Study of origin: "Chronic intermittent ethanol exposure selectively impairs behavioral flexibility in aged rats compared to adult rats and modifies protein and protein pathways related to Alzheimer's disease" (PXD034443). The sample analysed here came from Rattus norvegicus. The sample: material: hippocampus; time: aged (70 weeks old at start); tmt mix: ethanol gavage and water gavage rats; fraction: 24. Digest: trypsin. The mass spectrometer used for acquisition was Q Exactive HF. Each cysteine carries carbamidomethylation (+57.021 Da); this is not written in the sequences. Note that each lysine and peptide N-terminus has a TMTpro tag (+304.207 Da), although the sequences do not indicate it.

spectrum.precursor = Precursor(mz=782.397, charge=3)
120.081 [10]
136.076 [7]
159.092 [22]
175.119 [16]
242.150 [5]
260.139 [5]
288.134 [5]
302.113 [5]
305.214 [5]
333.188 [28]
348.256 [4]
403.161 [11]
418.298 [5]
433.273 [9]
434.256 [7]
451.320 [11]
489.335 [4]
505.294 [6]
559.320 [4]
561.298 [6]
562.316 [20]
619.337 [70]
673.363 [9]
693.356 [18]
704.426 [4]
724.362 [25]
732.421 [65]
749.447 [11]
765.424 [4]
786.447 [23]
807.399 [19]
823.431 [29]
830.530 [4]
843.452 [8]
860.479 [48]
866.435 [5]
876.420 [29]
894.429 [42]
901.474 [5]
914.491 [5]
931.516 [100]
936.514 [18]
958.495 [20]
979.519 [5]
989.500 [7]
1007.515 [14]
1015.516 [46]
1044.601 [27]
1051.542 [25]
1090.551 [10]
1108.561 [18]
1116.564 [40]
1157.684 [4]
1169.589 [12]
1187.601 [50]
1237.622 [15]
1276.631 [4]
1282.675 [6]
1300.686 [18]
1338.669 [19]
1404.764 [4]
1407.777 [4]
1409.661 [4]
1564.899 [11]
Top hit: QEMNSITWDIVYLDGTR (confidence 0.99)
Chemical formula: C97[13C]7H162N24[15N]2O33S
Calculated mass: 2344.1694 Da
Explained intensity: 39%
Order taken from the database: L13-D14, G15-T16
What each peak is: 136.08 = imm(Y); 159.09 = imm(W); 175.12 = y1; 305.21 = cleaved tag; 333.19 = y3; 403.16 = int. TWD; 433.27 = b1; 561.30 = y5; 562.32 = b2; 693.36 = b3; 724.36 = y6; 807.40 = b4; 823.43 = y7; 866.44 = a5; 876.42 = b5-H2O; 894.43 = b5; 936.51 = y8; 979.52 = a6; 989.50 = b6-H2O; 1007.52 = b6; 1051.54 = y9; 1090.55 = b7-H2O; 1108.56 = b7; 1237.62 = y10; 1276.63 = b8-H2O; 1338.67 = y11; 1409.66 = b9
Looks chimeric with: EANLQALIATGGDINAAIER/3 at m/z 782.10, with 505.29 = b2; 559.32 = y5; 619.34 = b3; 673.36 = y6; 732.42 = b4; 786.45 = y7; 860.48 = b5; 901.47 = y8; 931.52 = b6; 958.50 = y9; 1015.52 = y10; 1044.60 = b7; 1116.56 = y11; 1157.68 = b8; 1187.60 = y12; 1300.69 = y13